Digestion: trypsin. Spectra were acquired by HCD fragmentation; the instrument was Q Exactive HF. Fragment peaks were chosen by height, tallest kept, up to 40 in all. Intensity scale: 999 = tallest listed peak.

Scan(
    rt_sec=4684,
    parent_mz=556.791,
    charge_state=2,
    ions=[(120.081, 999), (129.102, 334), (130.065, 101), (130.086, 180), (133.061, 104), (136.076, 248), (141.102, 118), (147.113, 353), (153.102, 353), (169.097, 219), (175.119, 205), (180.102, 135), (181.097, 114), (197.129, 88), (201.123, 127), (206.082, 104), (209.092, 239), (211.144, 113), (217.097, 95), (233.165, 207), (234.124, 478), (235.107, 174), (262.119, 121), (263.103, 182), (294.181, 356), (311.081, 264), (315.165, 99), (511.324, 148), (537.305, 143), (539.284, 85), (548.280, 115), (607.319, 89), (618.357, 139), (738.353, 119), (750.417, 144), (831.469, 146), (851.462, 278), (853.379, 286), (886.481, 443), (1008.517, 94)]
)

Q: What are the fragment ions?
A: y1 at 147.113, y2 at 294.181, y5 at 537.305, y7 at 750.417, y8 at 851.462, b2 at 262.119, y1-H2O at 129.102, y1-NH3 at 130.086, y6-H2O at 618.357, a2 at 234.124, p-NH3^2 at 548.280, internal-TNV at 315.165, F immonium at 120.081

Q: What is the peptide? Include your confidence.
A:
  NFTNVAATFK, 99%

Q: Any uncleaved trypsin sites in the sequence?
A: Count: 0.

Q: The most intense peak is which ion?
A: That's F immonium at m/z 120.081, in other words the immonium ion of phenylalanine.

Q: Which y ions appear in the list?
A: y1, y2, y5, y7 and y8.

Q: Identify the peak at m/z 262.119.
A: Peak at m/z 262.119, assigned b2: the first 2 residues (NF), charge 1+.